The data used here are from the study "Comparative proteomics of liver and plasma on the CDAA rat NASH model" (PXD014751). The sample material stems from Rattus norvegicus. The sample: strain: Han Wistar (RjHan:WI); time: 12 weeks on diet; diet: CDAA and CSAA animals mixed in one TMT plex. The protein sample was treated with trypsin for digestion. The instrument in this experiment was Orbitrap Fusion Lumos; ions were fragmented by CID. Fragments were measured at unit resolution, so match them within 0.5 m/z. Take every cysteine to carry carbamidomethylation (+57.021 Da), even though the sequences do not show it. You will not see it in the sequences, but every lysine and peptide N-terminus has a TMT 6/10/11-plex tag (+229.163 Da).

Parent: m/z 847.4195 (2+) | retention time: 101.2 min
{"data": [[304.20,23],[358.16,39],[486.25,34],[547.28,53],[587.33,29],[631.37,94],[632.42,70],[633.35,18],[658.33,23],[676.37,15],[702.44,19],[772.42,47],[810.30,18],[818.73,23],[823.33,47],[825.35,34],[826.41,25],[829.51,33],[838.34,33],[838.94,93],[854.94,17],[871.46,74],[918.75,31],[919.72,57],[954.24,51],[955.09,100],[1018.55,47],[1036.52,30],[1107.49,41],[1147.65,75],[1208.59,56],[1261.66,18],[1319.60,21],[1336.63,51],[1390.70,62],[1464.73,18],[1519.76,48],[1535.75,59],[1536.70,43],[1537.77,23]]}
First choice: QQTANVFENEER
ID confidence: 0.99
Elemental formula: C68[13C]4H113N20[15N]O26
Monoisotopic mass: 1692.8270 Da
Intensity explained: 51%
Backbone bonds with an ion: 11 of 11
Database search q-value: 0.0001
Marked peaks:
* 1147.65 = b8+
* 871.46 = b6+
* 1390.70 = b10+
* 1208.59 = y10+
* 547.28 = y4+
* 1336.63 = y11+
* 1519.76 = b11+
* 1018.55 = b7+
* 823.33 = y6+
* 772.42 = b5+
* 1107.49 = y9+
* 358.16 = b1+
* 486.25 = b2+
* 838.34 = precursor-H2O++
* 1036.52 = y8+
* 587.33 = b3+
* 658.33 = b4+
* 304.20 = y2+
* 1319.60 = y11-NH3+
* 1261.66 = b9+
* 676.37 = y5+